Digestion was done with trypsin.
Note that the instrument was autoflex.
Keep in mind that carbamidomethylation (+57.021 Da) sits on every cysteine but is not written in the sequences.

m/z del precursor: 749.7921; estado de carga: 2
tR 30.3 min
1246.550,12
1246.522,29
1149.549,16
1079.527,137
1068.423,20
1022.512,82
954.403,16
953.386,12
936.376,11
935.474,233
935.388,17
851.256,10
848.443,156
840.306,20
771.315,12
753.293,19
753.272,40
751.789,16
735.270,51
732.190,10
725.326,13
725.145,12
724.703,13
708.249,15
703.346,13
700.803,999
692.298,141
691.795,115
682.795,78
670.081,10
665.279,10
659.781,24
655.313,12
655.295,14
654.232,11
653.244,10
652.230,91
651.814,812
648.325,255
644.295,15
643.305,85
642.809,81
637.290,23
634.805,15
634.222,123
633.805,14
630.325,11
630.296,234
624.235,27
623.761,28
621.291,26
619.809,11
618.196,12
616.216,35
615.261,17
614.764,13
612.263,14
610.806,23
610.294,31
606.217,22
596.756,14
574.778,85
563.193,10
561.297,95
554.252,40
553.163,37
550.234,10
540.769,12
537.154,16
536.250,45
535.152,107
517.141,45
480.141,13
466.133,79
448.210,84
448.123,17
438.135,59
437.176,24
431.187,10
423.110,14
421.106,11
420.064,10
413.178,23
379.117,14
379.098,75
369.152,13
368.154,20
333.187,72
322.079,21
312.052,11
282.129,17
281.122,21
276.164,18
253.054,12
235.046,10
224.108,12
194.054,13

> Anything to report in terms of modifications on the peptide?
Yes (phosphorylation on T1 and phosphorylation on S3).

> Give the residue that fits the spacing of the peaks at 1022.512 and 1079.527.
The separation is 57.015, consistent with glycine (G) at residue mass 57.021.

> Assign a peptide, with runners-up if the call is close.
- T[+79.9663]AS[+79.9663]GSSVTSLDGTR, 99%

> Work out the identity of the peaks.
235.046 -> b2-H2O, 253.054 -> b2, 276.164 -> y2, 322.079 -> b3-H3PO4, 333.187 -> y3, 379.098 -> b4-H3PO4, 431.187 -> y4-NH3, 448.210 -> y4, 466.133 -> b5-H3PO4, 553.163 -> b6-H3PO4, 561.297 -> y5, 574.778 -> y12-H3PO4²⁺, 610.294 -> y13-H3PO4²⁺, 614.764 -> y12-H2O²⁺, 615.261 -> y12-NH3²⁺, 623.761 -> y12²⁺, 630.325 -> y6-H2O, 648.325 -> y6, 652.230 -> b7-H3PO4, 700.803 -> precursor-H3PO4²⁺, 732.190 -> b7-H2O, 753.272 -> b8-H3PO4, 840.306 -> b9-H3PO4, 848.443 -> y8, 851.256 -> b8, 935.474 -> y9, 953.386 -> b10-H3PO4, 1022.512 -> y10, 1068.423 -> b11-H3PO4, 1079.527 -> y11, 1246.522 -> y12

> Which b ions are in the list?
b2 and b8.

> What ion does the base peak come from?
That's precursor-H3PO4²⁺ at m/z 700.803, in other words the whole peptide after loss of phosphoric acid.

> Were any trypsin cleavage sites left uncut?
None.

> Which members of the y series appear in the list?
y2, y3, y4, y5, y6, y8, y9, y10, y11 and y12.